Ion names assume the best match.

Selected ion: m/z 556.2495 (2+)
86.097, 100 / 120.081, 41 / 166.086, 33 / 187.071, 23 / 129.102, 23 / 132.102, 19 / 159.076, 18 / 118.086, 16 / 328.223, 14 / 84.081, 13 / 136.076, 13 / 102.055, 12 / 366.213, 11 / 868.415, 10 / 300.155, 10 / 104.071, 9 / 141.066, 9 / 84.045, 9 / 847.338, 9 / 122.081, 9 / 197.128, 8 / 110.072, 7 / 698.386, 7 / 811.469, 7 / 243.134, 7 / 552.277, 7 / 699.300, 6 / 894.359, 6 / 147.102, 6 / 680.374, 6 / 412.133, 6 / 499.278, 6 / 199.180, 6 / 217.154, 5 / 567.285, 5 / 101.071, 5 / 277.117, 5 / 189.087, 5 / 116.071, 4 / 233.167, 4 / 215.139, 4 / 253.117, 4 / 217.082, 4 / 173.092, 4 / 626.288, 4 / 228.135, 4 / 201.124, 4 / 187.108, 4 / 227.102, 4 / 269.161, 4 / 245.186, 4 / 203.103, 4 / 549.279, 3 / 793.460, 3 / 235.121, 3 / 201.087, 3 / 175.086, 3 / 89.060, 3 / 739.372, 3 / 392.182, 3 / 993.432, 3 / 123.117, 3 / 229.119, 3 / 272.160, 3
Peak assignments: imm E-H2O 84.045 | imm E 102.055 | imm H 110.072 | imm F 120.081 | y1 166.086 | a2 189.087 | b2 217.082 | b8 847.338
Candidate sequences:
1) SEHM[Oxidation]AAFGVF (50%)
Measured neutral mass: 1110.484 Da

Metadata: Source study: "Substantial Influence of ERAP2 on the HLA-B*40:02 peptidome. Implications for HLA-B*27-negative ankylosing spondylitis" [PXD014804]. Organism(s): Homo sapiens. HLA class I peptides immunopurified from 1x10^9 cells with W6/32 antibody, eluted with 1% TFA, 5 kDa filtered; Reprosil C18-Aqua capillary column, 180 min 7-40% acetonitrile gradient, Q Exactive Plus data-dependent MS/MS. Conditions of this sample: strain: HMy2.C1R transfected with HLA-B*40:02; material: B lymphoblastoid cells; extract: HLA class I-bound peptides (W6/32 immunoaffinity, acid elution). These peptides were analyzed without prior protease digestion. Fragmented by HCD.